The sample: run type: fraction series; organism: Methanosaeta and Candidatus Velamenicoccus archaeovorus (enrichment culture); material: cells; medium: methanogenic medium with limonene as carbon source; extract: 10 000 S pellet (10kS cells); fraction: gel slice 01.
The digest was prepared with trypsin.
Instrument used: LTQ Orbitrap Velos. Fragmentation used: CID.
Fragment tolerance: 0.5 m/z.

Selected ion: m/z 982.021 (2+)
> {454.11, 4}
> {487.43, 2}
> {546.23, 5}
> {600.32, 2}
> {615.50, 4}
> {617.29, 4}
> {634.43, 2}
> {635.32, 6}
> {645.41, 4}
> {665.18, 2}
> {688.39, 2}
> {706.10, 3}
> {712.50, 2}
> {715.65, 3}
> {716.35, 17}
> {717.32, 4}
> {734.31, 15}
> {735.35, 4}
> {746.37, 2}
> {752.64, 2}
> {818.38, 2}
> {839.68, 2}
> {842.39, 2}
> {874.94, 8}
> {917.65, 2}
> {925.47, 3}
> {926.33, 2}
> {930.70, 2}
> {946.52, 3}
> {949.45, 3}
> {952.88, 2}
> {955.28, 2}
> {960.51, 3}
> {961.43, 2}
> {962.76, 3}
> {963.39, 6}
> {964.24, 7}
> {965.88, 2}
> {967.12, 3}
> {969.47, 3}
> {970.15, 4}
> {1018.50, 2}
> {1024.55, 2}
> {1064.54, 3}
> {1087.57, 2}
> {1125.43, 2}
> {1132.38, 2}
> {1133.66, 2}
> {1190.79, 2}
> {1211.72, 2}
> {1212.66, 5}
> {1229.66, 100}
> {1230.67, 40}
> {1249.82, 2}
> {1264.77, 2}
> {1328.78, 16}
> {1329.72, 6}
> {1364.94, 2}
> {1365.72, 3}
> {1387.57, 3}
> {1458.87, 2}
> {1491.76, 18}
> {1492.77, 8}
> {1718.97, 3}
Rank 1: DVASVYVPNTVM(ox)ALGALAR
Match confidence: 0.99
Modifications: oxidation on M12; Molecular formula: C86H143N23O27S; Theoretical neutral mass: 1962.0244 Da; Residues whose order the peaks leave open: D1-V2, S4-V5, P8-V11, M12-A13, G15-R19
Ion assignments:
- 487.43: y5+
- 600.32: y6+
- 818.38: y8+
- 1229.66: y12+
- 615.50: y12++
- 1328.78: y13+
- 1491.76: y14+
- 746.37: y14++
- 839.68: y16++
- 874.94: y17++
- 635.32: b6+
- 734.31: b7+
- 1211.72: y12-H2O+
- 1212.66: y12-NH3+
- 617.29: b6-H2O+
- 716.35: b7-H2O+
- 735.35: b7+ 13C
- 1230.67: y12+ 13C
- 1329.72: y13+ 13C
- 1492.77: y14+ 13C